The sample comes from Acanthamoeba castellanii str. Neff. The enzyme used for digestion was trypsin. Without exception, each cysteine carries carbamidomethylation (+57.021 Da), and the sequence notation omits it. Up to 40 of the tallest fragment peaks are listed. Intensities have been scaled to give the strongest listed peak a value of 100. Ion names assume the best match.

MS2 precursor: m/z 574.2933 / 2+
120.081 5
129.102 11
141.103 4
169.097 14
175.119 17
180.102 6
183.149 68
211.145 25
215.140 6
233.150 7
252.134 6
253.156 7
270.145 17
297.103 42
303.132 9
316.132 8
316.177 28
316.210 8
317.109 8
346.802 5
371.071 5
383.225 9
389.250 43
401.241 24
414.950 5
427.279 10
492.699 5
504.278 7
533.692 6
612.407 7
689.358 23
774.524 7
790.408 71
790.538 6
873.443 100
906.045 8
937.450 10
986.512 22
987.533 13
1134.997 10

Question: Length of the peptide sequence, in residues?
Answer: Residue count: 10.

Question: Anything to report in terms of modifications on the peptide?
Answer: Yes. To report: oxidation on M3.

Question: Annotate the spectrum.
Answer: y8-CH4SO (873.44) | y7 (790.41) | a2 (183.15) | y3 (389.25) | b2 (211.15) | y6 (689.36) | y1 (175.12) | y8 (937.45) | y4 (504.28)

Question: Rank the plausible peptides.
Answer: PLM(ox)TNADLTR
Assignment confidence: 0.99
Alternatives: none

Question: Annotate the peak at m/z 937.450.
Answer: The peak at m/z 937.450 is assigned to y8, which represents the last 8 residues (MTNADLTR), charge 1+.

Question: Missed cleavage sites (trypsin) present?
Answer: Missed cleavages: none.

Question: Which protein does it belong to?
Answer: Ribosomal protein L4/L1 family (ACA1_288360, L8HIT8), residues 267 to 276.